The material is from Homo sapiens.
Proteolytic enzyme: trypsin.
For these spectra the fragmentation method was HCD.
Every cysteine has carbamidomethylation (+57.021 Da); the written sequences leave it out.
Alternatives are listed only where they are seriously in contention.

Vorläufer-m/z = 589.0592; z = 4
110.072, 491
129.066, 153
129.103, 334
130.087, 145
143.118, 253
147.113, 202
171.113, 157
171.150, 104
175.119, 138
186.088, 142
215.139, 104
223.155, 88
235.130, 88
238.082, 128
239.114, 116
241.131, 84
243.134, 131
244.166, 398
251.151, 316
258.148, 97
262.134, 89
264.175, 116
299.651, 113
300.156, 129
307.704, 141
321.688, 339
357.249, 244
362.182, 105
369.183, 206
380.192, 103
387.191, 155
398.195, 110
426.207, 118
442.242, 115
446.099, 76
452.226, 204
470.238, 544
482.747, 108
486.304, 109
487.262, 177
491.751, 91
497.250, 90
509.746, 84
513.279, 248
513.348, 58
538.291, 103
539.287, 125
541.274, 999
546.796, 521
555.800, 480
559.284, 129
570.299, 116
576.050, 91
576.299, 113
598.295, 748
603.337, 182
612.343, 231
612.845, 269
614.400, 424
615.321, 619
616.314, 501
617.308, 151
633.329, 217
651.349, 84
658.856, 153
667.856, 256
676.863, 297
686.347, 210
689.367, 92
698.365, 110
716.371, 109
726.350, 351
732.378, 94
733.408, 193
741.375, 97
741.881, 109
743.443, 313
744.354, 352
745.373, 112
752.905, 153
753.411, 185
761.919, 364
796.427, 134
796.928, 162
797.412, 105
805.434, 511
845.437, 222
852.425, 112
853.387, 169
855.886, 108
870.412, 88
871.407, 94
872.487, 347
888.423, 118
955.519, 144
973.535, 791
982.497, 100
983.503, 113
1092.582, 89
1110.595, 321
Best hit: ETRTAGQSGLELHTEETRPLK
Conf.: almost certain
Modifications: none
Molecular formula: C98H165N31O36
Share of listed intensity explained: 67%
Backbone bonds with an ion: 15 of 20
Organism: Homo sapiens
Precursor neutral mass: 2352.208 Da
Annotation:
| m/z | ion |
|---|---|
| 110.07 | imm. H |
| 129.07 | internal AG |
| 129.10 | y1-18 |
| 130.09 | y1-17 |
| 143.12 | internal GL-28 |
| 147.11 | y1 |
| 171.11 | internal GL |
| 186.09 | internal GQ |
| 215.14 | internal LE-28 |
| 223.16 | internal LH-28 |
| 239.11 | internal HT |
| 243.13 | internal LE |
| 251.15 | internal LH |
| 258.15 | internal SGL |
| 299.65 | b6-18(2+) |
| 300.16 | internal GLE |
| 307.70 | y5(2+) |
| 357.25 | y3 |
| 362.18 | internal ELH-18 |
| 380.19 | internal ELH |
| 387.19 | internal SGLE |
| 470.24 | b4-18 |
| 513.35 | y4 |
| 541.27 | b5-18 |
| 546.80 | y9-18(2+) |
| 555.80 | y9(2+) |
| 559.28 | b5 |
| 598.30 | b6-18 |
| 603.34 | y10-18(2+) |
| 612.34 | y10(2+) |
| 612.85 | y10(2+) iso1 |
| 614.40 | y5 |
| 616.31 | b6 |
| 667.86 | y11-18(2+) |
| 676.86 | y11(2+) |
| 726.35 | b7-18 |
| 733.41 | y12(2+) |
| 741.38 | b14(2+) |
| 741.88 | b14(2+) iso1 |
| 743.44 | y6 |
| 752.91 | y13-18(2+) |
| 753.41 | y13-17(2+) |
| 761.92 | y13(2+) |
| 796.43 | y14-18(2+) |
| 796.93 | y14-17(2+) |
| 805.43 | y14(2+) |
| 870.41 | b16(2+) |
| 872.49 | y7 |
| 888.42 | b9 |
| 955.52 | y8-18 |
| 973.54 | y8 |
| 983.50 | b10-18 |
| 1092.58 | y9-18 |
| 1110.60 | y9 |